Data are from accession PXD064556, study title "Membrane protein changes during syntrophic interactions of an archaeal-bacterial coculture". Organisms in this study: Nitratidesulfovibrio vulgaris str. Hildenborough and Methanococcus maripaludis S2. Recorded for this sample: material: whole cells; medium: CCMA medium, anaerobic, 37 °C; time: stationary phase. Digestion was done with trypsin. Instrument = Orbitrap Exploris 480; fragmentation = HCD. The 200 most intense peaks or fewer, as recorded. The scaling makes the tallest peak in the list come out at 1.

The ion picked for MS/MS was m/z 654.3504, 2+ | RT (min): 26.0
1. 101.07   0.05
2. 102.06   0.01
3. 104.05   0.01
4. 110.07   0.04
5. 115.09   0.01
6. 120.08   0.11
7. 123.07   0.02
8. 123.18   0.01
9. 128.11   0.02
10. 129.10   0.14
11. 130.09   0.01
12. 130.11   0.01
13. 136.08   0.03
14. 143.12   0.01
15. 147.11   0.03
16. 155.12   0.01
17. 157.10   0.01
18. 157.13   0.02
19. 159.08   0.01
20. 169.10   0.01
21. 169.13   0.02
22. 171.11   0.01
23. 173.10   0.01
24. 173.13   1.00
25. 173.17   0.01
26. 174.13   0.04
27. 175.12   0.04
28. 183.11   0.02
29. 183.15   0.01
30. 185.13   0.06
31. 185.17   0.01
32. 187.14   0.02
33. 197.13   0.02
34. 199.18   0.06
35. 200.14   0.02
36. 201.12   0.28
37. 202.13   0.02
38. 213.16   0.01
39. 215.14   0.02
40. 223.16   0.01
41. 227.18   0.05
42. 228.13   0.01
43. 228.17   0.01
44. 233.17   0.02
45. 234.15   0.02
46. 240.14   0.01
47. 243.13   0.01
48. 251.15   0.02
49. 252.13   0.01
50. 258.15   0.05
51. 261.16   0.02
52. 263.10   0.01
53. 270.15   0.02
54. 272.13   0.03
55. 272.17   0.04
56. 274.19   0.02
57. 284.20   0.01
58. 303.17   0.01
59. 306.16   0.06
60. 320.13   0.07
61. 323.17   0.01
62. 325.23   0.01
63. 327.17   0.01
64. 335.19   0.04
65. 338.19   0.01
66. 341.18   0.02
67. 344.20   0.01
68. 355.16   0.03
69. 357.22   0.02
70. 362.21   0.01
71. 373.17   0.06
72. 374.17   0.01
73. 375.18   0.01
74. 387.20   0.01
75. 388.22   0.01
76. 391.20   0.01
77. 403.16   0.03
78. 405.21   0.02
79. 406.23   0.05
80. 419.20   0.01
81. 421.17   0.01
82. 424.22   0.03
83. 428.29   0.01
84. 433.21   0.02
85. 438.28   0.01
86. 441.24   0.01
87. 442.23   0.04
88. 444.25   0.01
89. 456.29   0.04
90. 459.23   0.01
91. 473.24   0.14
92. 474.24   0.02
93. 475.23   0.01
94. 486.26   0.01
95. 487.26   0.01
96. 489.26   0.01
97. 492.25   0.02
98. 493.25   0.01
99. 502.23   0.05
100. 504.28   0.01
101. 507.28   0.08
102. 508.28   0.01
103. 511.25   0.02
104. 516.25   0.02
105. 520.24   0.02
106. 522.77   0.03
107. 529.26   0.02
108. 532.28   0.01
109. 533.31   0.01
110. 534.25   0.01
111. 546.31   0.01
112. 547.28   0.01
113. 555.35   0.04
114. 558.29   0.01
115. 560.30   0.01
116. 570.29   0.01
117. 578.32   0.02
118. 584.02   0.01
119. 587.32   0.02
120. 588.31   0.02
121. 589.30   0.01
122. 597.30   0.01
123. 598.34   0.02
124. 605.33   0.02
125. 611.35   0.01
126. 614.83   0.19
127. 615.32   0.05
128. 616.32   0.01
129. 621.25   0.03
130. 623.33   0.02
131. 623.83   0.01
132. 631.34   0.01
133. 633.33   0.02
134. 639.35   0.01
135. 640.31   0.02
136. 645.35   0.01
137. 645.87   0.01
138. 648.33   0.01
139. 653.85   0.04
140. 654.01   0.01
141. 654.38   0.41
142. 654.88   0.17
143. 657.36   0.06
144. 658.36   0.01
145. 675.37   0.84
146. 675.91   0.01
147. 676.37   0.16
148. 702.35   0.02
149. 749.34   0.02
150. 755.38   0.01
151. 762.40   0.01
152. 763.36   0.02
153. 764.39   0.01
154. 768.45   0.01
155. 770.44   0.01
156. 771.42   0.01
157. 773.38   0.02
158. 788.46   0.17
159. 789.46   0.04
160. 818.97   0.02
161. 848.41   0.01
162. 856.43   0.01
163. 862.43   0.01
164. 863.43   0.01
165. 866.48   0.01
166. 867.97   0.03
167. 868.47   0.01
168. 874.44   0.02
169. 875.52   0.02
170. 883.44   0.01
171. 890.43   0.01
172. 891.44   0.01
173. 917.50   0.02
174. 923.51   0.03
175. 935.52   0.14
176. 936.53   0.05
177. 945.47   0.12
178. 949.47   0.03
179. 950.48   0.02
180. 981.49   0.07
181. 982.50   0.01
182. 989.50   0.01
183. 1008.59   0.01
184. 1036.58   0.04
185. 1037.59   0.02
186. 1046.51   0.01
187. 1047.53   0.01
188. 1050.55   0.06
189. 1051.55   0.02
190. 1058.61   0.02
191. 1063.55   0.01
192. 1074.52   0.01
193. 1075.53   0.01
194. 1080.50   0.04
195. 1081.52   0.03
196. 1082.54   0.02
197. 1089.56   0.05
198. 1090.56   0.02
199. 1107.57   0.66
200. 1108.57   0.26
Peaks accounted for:
y(1): 147.11
y(2): 234.15
y(3): 335.19
y(4): 406.23
y(5): 507.28
y(6): 578.32
y(7): 675.37
y(7)^2: 338.19
y(8): 788.46
y(9): 935.52
y(10): 1050.55
y(11): 1107.57
b(2): 201.12
b(3): 258.15
b(4): 373.17
b(5): 520.24
b(6): 633.33
y(1)-H2O: 129.10
y(1)-NH3: 130.09
y(4)-H2O: 388.22
y(5)-H2O: 489.26
y(6)-H2O: 560.30
y(7)-H2O: 657.36
y(8)-H2O: 770.44
y(11)-H2O: 1089.56
b(2)-H2O: 183.11
b(3)-H2O: 240.14
b(4)-H2O: 355.16
b(5)-H2O: 502.23
b(6)-H2O: 615.32
a(2): 173.13
a(5): 492.25
a(6): 605.33
parent-H2O^2: 645.35
VG internal: 157.10
PA internal: 169.10
FL-CO internal: 233.17
PAT-H2O internal: 252.13
FL internal: 261.16
DF internal: 263.10
PAT internal: 270.15
VGD internal: 272.13
GDF internal: 320.13
PATA internal: 341.18
GDFL internal: 433.21
PATAT internal: 442.23
DFLP internal: 473.24
PATATS internal: 529.26
imm F: 120.08
y(1)-H2O iso1: 130.11
a(2) iso1: 174.13
b(2) iso1: 202.13
b(4) iso1: 374.17
a(5) iso1: 493.25
y(5) iso1: 508.28
b(6)-H2O iso1: 616.32
y(7)-H2O iso1: 658.36
y(7) iso1: 676.37
y(8) iso1: 789.46
y(9) iso1: 936.53
y(10) iso1: 1051.55
y(11)-H2O iso1: 1090.56
y(11) iso1: 1108.57
Proposed peptides:
* TVGDFLPATATSK: 0.99
Molecular formula: C58H94N14O20
Monoisotopic mass: 1306.6769 Da
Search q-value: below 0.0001
Taxon: Nitratidesulfovibrio vulgaris